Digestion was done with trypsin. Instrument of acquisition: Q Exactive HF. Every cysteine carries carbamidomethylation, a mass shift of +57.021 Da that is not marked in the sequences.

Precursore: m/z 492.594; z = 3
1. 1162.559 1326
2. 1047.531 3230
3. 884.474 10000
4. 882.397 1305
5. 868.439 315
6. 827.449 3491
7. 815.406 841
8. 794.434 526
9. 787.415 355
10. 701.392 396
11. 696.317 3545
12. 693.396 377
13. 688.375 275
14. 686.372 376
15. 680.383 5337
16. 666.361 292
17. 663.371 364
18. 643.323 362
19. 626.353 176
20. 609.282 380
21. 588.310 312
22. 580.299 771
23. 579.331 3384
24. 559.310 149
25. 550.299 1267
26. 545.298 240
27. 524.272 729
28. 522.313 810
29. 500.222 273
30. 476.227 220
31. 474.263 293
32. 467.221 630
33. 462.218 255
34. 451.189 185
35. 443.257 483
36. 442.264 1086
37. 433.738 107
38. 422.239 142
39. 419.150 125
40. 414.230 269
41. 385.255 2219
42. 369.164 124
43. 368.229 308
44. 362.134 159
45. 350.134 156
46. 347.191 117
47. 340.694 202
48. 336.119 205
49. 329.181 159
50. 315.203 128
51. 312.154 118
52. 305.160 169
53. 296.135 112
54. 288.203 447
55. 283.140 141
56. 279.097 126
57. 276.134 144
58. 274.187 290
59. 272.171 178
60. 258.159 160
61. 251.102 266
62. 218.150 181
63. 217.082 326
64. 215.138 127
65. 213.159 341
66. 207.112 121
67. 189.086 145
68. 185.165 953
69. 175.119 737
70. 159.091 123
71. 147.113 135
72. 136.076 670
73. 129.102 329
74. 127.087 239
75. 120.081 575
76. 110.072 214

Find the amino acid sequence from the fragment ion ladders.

Precursor record: m/z 492.594 | charge 3+ | neutral mass 1474.760 Da.

y series, read from the C-terminus, beginning at water plus a proton (19.018):
y1 175.119: +156.101 = R
y2 288.203: +113.084 = L/I
y3 385.255: +97.052 = P
y4 522.313: +137.058 = H
y5 579.331: +57.018 = G
y6 680.383: +101.052 = T
y7 827.449: +147.066 = F
y8 884.474: +57.025 = G
y9 1047.531: +163.057 = Y
y10 1162.559: +115.028 = D
Intact peptide (MH+) less the final y ion: 313.21 = a stretch that the mass alone does not identify

What the steps support is [313.21 Da]DYGFTGHPLR; they leave the rest open. Each L may be isoleucine.

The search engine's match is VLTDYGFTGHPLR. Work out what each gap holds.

313.21: VLT, 313.200 by calculation
The peptide's calculated mass is 1474.757 Da.

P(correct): 99%
Annotation:
H immonium	110.072
F immonium	120.081
Y immonium	136.076
y1	175.119
a2	185.165
internal TD-CO	189.086
b2	213.159
internal LT	215.138
internal TD	217.082
internal DY-CO	251.102
internal DY	279.097
y2	288.203
internal TGH	296.135
internal DYG	336.119
y6²⁺	340.694
y3-NH3	368.229
y3	385.255
y7²⁺	414.230
y8-H2O²⁺	433.738
y4	522.313
y9²⁺	524.272
y5	579.331
y6	680.383
y7	827.449
y8	884.474
y9	1047.531
y10	1162.559
Probably co-isolated: VWSFDEAK/2 at m/z 491.24, with y1 147.113, y2 218.150, y3 347.191, y4 462.218, y5 609.282, y6 696.317, y7 882.397